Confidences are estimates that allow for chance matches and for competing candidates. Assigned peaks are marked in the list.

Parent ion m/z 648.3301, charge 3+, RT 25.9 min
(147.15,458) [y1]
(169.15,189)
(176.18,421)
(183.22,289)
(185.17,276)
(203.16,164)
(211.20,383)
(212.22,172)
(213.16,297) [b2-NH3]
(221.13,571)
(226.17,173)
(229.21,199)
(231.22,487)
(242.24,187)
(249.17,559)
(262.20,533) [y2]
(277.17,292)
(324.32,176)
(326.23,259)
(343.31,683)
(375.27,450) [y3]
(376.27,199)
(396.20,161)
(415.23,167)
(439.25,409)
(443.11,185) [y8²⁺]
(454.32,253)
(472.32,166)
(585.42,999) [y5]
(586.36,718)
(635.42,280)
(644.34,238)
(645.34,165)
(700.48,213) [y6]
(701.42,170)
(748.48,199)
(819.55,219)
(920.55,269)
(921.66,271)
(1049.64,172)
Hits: {"KTFEHEETGAIDPLLDK": "probable, 90%"}
Modified residues: none | Formula: C86H135N21O30 | Theoretical neutral mass: 1941.9684 Da | Explained intensity: 25% | Precursor neutral mass: 1941.968 Da

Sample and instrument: The material is from Apis mellifera. Sample conditions: material: hemocytes; extract: cell-surface tryptic shaving peptides. The peptides come from proteins digested with trypsin. The fragmentation method was HCD, and the measurements were made on Orbitrap Exploris 240. The fragment scans are low resolution (about ±0.5 m/z).